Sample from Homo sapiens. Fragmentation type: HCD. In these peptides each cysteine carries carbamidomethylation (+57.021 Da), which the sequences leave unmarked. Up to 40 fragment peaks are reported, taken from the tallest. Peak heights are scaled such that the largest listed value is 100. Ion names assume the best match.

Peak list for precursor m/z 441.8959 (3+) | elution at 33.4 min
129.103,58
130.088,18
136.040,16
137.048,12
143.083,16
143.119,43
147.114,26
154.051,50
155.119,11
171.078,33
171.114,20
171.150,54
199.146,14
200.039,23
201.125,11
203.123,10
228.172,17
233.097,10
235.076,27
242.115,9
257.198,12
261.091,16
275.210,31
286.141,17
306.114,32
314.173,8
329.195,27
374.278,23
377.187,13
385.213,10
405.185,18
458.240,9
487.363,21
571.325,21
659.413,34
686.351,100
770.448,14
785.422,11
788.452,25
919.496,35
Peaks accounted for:
- y1, 147.114
- y2, 275.210
- y3, 374.278
- y4, 487.363
- y6, 659.413
- y7, 788.452
- y8, 919.496
- b2, 235.076
- b3, 306.114
- b4, 405.185
- y1-H2O, 129.103
- y1-NH3, 130.088
- y2-H2O, 257.198
- y7-H2O, 770.448
- b2-CH4SO, 171.078
- b3-CH4SO, 242.115
- a4, 377.187
- internal-GDL, 286.141
- internal-GDLV, 385.213
Sequence: SM[Oxidation]AVMEGDLVKK, very high
Elemental formula: C55H98N14O19S2
Monoisotopic mass: 1322.6574 Da
Mass error: +6.4 ppm
Explained intensity: 48%
Protein match: Rho GTPase-activating protein 17 (ARHGAP17, Q68EM7)
Location: 484-495
Taxon: Homo sapiens